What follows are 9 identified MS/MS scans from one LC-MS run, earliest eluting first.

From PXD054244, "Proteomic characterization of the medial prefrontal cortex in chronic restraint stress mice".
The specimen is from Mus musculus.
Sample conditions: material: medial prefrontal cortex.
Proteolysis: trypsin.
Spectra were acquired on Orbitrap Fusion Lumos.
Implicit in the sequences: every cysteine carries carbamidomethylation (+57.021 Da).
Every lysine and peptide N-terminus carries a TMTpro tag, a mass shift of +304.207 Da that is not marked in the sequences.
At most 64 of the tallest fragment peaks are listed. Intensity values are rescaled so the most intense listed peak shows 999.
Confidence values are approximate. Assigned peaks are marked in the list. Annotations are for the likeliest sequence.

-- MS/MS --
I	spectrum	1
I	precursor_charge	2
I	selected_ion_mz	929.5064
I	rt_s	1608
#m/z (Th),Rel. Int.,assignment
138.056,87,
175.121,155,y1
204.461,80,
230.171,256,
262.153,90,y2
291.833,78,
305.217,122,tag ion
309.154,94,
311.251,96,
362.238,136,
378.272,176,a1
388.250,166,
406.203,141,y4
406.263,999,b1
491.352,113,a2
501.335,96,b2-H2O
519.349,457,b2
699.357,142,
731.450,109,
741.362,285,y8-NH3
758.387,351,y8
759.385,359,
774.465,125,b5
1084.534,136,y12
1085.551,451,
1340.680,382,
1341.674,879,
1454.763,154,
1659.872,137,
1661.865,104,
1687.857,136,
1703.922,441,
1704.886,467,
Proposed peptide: TLPGTPGATPPASGSSR [0.90]

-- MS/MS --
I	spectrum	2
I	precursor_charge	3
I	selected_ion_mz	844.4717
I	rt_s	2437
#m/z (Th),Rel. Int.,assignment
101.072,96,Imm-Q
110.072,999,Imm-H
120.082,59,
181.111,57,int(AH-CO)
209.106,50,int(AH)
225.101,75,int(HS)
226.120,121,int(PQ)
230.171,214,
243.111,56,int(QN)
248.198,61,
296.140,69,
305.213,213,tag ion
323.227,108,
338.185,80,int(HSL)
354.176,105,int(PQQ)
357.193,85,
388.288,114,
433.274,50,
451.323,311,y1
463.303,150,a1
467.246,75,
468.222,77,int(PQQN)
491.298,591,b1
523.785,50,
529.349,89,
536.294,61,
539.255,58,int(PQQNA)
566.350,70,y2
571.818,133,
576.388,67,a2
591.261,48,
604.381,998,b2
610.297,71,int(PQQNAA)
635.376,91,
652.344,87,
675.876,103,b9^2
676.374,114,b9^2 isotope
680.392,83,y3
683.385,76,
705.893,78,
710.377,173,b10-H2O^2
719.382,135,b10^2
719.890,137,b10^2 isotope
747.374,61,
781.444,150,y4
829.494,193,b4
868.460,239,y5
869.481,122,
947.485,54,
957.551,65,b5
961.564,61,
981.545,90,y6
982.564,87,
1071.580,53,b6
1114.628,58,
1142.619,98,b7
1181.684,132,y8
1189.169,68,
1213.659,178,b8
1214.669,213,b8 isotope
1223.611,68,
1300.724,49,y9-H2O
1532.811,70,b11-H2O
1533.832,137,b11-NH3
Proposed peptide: WLPQQNAAHSLLSTNDK [0.99]

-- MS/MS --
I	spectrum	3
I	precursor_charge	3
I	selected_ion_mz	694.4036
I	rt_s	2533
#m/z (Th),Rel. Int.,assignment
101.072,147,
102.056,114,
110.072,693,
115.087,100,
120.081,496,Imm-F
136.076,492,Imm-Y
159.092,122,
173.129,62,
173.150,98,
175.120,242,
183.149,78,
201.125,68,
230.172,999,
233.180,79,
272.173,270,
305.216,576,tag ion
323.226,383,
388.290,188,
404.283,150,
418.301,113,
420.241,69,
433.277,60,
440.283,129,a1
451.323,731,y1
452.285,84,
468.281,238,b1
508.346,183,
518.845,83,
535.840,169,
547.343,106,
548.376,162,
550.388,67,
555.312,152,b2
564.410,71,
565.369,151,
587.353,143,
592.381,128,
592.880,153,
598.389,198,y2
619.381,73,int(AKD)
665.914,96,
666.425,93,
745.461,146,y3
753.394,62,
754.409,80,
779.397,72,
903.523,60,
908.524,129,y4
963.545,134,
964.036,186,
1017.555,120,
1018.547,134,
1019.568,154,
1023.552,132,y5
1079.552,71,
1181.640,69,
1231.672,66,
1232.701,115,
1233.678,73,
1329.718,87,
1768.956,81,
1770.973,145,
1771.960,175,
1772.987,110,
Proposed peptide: YSAKDYFFK [0.99]

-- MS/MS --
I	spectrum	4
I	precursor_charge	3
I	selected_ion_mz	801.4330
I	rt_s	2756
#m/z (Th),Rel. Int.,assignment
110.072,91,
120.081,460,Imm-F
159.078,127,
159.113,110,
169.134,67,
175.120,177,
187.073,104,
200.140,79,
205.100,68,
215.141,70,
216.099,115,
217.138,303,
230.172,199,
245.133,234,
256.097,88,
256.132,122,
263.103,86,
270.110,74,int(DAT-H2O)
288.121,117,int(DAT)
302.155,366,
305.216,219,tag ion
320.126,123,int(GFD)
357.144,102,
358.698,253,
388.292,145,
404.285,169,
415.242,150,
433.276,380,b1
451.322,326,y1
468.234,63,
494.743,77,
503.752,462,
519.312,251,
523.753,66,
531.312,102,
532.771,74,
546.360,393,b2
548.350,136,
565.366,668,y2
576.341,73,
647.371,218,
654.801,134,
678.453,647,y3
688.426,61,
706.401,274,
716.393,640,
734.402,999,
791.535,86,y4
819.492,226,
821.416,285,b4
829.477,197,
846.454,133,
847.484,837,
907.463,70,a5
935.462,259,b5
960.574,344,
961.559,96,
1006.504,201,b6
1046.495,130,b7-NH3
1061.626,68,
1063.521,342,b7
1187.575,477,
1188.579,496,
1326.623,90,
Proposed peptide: QLCDNAGFDATNILNK [0.99]

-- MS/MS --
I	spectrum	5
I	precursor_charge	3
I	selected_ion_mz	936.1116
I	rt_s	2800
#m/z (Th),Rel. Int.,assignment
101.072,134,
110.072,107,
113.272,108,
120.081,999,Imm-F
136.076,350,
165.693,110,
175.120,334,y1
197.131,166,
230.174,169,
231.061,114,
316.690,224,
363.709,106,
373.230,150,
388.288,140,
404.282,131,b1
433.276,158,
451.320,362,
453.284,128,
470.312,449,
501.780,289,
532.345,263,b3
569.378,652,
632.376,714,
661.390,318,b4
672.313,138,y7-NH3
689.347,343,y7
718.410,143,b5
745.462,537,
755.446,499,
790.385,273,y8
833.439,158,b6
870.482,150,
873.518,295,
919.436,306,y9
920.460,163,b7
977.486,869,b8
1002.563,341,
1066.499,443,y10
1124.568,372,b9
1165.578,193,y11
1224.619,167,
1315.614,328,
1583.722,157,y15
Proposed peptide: VGAEGDSGFVSSEDVFETGPAMASR [0.99]

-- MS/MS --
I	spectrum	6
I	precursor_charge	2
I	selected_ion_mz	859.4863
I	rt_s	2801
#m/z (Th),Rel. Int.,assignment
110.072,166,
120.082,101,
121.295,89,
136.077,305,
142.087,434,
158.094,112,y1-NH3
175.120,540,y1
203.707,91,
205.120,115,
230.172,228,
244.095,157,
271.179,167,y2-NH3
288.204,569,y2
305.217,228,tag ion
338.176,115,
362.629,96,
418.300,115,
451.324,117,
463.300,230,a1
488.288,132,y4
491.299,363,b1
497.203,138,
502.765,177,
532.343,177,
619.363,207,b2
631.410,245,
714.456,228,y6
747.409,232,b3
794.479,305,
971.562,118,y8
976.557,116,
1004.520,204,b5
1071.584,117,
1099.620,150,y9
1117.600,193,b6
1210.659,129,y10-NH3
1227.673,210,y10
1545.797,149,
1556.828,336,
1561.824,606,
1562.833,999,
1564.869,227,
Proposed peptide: WQQQELIAELR [0.99]

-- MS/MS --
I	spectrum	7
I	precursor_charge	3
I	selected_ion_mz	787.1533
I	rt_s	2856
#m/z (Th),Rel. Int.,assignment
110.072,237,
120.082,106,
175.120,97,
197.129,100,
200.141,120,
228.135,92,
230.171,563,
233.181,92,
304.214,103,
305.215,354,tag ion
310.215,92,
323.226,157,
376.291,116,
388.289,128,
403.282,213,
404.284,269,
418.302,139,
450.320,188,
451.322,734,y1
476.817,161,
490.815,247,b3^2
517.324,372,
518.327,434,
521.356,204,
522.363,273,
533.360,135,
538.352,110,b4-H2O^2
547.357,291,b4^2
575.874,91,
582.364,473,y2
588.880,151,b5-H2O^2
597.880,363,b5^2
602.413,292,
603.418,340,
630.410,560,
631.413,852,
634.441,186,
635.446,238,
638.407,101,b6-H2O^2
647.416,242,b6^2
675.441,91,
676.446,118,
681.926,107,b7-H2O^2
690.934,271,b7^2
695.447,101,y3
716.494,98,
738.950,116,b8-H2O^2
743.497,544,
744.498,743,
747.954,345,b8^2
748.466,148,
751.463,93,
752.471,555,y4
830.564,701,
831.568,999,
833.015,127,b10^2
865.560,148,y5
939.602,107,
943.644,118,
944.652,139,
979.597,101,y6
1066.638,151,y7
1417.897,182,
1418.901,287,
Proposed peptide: KGWLTVSNIGIMK [0.99]

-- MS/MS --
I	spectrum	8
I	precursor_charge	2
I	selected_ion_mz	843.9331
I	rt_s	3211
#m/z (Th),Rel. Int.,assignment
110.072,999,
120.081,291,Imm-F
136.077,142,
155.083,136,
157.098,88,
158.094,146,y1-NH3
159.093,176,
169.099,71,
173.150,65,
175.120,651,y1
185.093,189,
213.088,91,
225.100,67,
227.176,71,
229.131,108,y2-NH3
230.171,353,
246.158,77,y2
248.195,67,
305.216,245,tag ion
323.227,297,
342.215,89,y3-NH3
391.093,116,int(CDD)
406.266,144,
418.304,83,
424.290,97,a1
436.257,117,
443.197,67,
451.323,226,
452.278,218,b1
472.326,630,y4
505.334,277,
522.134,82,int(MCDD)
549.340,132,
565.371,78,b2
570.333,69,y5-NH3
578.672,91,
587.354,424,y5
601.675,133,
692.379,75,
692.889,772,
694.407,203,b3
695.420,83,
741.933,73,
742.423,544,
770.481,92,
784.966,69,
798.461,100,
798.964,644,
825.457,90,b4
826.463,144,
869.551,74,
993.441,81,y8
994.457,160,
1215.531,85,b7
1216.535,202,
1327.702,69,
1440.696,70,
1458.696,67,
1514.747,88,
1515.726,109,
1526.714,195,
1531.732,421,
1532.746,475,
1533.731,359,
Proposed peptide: FLEMCDDLLAR [0.99]

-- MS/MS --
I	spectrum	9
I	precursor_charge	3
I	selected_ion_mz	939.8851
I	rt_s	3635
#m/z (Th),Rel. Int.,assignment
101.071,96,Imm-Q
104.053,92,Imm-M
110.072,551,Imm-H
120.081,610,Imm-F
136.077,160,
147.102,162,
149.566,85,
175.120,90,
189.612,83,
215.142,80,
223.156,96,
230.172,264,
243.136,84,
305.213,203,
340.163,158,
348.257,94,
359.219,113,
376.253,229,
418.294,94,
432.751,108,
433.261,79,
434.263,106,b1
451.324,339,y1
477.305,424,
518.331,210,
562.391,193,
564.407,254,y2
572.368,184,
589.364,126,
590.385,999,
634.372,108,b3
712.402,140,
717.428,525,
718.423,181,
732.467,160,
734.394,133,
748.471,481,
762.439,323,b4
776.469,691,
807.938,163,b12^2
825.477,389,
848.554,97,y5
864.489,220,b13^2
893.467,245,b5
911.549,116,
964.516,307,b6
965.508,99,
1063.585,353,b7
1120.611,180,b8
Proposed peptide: ESIQMAVGPFLHILEGNLLK [0.99]